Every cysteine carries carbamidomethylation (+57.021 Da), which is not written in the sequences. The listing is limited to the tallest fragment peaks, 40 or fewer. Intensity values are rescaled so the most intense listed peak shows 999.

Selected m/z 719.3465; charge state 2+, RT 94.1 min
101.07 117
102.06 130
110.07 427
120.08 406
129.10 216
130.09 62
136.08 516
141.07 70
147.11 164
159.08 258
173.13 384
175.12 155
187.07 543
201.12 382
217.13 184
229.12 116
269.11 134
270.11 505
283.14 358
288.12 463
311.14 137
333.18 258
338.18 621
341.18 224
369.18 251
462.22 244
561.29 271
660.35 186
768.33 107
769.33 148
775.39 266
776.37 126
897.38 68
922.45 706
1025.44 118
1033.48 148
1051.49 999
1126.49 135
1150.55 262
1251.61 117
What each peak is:
147.11	y1
333.18	y3
462.22	y4
561.29	y5
660.35	y6
775.39	y7
922.45	y8
1051.49	y9
1251.61	y11
187.07	b2
288.12	b3
129.10	y1-18
130.09	y1-17
1033.48	y9-18
270.11	b3-18
369.18	b4-18
159.08	a2
173.13	int. TV-28
201.12	int. TV
229.12	int. VE
102.06	imm. E
120.08	imm. F
ID: GETVEFDVVEGEK (fairly high, 90%)
PTMs: none
Formula: C62H96N14O25
Precursor error: +7.9 ppm
Bonds covered: 10 of 12
Measured neutral mass: 1436.678 Da
Stretches of unproven order: G1-E2, G11-E12

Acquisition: Derived from Homo sapiens. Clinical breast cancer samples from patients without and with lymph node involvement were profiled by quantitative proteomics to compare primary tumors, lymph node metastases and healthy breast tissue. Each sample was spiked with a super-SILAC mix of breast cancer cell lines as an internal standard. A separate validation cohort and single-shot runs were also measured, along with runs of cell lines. Sample details: strain: MCF7; material: cell line. Fragmentation was done with HCD.